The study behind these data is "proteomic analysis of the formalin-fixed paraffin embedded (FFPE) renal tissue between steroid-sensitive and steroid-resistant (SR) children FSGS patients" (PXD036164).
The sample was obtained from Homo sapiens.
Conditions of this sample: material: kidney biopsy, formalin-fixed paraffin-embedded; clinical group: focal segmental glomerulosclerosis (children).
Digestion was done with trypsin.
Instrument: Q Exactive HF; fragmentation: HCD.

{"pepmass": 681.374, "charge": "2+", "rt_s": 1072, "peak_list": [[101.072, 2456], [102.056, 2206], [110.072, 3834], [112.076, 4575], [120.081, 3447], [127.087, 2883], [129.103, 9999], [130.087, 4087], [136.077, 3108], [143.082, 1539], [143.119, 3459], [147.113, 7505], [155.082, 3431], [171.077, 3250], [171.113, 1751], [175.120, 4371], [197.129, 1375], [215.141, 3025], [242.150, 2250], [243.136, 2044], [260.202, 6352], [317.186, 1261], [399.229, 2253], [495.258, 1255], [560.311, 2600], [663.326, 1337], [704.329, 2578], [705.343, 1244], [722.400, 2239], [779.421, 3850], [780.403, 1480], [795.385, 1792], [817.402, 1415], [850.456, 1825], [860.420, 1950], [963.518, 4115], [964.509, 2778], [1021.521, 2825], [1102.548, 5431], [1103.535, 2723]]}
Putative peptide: IGAVGNAGPAGPAGPR 99%
PTMs: none
Formula: C58H96N20O18
Calculated monoisotopic mass: 1360.7211 Da
Explained intensity: 22%
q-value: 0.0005
From protein: Collagen alpha-2(I) chain (COL1A2, P08123)
Location: 267-282
Organism: Homo sapiens
Observed mass: 1360.733 Da
Order not shown by the fragments: I1-G2, P9-P15
Fragment assignments: a2 143.119, b2 171.113, y1 175.120, b3 242.150, b6-NH3 495.258, y8 722.400, y9 779.421, y10 850.456, y11 964.509, y12 1021.521